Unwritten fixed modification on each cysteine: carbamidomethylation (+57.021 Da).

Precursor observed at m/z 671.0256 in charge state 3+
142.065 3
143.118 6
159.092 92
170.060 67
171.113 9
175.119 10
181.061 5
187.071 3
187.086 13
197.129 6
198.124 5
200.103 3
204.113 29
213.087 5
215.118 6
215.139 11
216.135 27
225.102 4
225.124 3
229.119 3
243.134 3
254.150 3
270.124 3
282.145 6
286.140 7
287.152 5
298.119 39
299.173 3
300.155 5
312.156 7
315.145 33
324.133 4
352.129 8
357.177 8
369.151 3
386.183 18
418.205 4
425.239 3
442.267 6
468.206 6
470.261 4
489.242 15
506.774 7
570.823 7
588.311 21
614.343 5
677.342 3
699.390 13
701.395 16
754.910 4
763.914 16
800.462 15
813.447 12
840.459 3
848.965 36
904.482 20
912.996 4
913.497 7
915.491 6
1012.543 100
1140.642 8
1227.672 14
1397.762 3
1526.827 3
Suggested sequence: WQAVEGLSKPDVIVANER
Confidence: confident
Lower-ranked matches: none
PTMs: none
Formula: C89H143N25O28
Calculated mass: 2010.0534 Da
Mass error: +0.8 ppm
Share of listed intensity explained: 77%
Cleavages seen: 15 of 17
Source protein: Cupin type-2 domain-containing protein (Pden_3794, A1B8L6)
Residues: 146-163
Precursor neutral mass: 2010.055 Da
Residues whose order the peaks leave open: G6-L7, N16-E17
Identified fragments:
| m/z | ion |
|---|---|
| 175.119 | y1 |
| 418.205 | y3 |
| 489.242 | y4 |
| 588.311 | y5 |
| 701.395 | y6 |
| 800.462 | y7 |
| 915.491 | y8 |
| 1012.543 | y9 |
| 506.774 | y9++ |
| 1140.642 | y10 |
| 570.823 | y10++ |
| 1227.672 | y11 |
| 614.343 | y11++ |
| 699.390 | y13++ |
| 1526.827 | y14 |
| 763.914 | y14++ |
| 813.447 | y15++ |
| 848.965 | y16++ |
| 912.996 | y17++ |
| 315.145 | b2 |
| 386.183 | b3 |
| 754.910 | y14-H2O++ |
| 840.459 | y16-NH3++ |
| 904.482 | y17-NH3++ |
| 298.119 | b2-NH3 |
| 287.152 | a2 |
| 143.118 | AV-CO internal |
| 171.113 | AV internal |
| 187.071 | EG internal |
| 198.124 | SK-H2O internal |
| 200.103 | QA internal |
| 213.087 | PD internal |
| 216.135 | SK internal |
| 229.119 | VE internal |
| 282.145 | AVE-H2O internal |
| 286.140 | VEG internal |
| 299.173 | QAV internal |
| 300.155 | AVE internal |
| 312.156 | PDV internal |
| 357.177 | AVEG internal |
| 425.239 | PDVI internal |
| 159.092 | imm W |
| 913.497 | y17++ 13C |

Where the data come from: The sample material stems from Paracoccus denitrificans PD1222. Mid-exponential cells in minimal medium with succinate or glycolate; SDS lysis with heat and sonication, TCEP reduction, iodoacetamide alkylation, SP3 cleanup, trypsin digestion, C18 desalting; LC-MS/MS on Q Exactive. Digest: trypsin. Recorded on Q Exactive.